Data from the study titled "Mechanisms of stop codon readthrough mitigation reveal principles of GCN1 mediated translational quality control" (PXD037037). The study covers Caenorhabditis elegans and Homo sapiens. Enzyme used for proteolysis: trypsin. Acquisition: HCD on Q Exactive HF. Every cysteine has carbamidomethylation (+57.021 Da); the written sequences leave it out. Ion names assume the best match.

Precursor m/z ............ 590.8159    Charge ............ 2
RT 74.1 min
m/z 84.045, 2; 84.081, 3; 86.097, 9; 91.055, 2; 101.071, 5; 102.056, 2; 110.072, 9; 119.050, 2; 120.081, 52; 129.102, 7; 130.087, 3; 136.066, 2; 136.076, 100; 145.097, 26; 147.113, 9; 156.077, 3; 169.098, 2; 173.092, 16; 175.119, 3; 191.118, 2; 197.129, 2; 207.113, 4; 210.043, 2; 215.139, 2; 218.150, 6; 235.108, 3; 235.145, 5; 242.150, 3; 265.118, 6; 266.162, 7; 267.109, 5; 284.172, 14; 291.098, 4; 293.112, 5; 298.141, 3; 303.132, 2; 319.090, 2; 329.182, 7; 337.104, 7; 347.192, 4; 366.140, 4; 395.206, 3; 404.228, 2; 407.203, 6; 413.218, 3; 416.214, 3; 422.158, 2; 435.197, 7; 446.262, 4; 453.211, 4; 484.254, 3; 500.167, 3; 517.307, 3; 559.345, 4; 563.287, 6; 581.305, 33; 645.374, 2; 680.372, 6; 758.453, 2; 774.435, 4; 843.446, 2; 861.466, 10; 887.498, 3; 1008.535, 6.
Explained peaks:
147.113 y1 +K
218.150 y2 +A
347.192 y3 +E
446.262 y4 +V
559.345 y5 +L
774.435 y7 +SQ
861.466 y8 +S
1008.535 y9 +F
173.092 b2 +TA
129.102 y1-H2O
130.087 y1-NH3
329.182 y3-H2O
145.097 a2
303.132 internal SSQ
416.214 internal SSQL
84.045 E-H2O immonium
84.081 K-NH3 immonium
86.097 L/I immonium
101.071 Q immonium
102.056 E immonium
120.081 F immonium
What it could be:
- TAFSSQLVEAK, probability 99%
Modifications: none
Calculated monoisotopic mass: 1179.6136 Da
Share of listed intensity explained: 39%
Cleavages seen: 8 of 10
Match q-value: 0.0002
Protein match: Myosin-1 (myo-1, P02567)
Location: 1313-1323
Organism: Caenorhabditis elegans
Measured neutral mass: 1179.617 Da
Stretches of unproven order: T1-A2, S5-Q6
Apparently also in the isolation window: YEELQITAGR/2 at m/z 590.31, with y1 175.119, b2 293.112, y4 404.228, b3 422.158, y5 517.307, y7 758.453, y8 887.498